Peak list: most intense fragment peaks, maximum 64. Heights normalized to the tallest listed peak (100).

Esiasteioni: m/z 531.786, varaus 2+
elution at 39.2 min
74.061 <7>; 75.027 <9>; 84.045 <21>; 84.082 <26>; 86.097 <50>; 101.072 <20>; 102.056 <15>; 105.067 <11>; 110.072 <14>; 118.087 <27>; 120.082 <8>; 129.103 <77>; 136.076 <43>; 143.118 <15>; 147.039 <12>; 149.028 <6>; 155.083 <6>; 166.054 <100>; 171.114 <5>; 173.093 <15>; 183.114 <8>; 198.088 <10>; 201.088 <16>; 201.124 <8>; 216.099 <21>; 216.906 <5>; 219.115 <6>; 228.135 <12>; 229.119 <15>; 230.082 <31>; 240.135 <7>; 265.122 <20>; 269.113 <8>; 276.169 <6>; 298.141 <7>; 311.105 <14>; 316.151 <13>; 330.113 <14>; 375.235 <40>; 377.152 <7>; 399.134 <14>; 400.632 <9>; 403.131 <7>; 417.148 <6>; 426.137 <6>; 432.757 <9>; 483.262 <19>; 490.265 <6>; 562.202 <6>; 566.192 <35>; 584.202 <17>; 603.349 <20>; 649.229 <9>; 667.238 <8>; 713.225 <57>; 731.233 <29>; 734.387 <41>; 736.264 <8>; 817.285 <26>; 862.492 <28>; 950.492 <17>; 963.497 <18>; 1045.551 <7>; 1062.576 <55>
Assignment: AEKMLDTRV
Certainty: 99%
Other candidates: none in contention
Molecular formula: C44H79N13O15S; Calculated monoisotopic mass: 1061.5539 Da; Cleavages seen: 6 of 8; Organism: Homo sapiens; Residues the ladder does not order: A1-E2, T7-R8
Fragment annotation: y1 +V 118.087, y3 +TR 375.235, y4 +D 490.265, y5 +L 603.349, y6 +M 734.387, y7 +K 862.492, b2 +AE 201.088, a2 173.093, T immonium 74.061, E-H2O immonium 84.045, K-NH3 immonium 84.082, L/I immonium 86.097, E immonium 102.056

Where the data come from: This sample is of Homo sapiens origin. Experimental condition: extract: MHC class I immunoprecipitated peptides. The experiment did not involve protease digestion of the sample. Note that the instrument was orbitrap.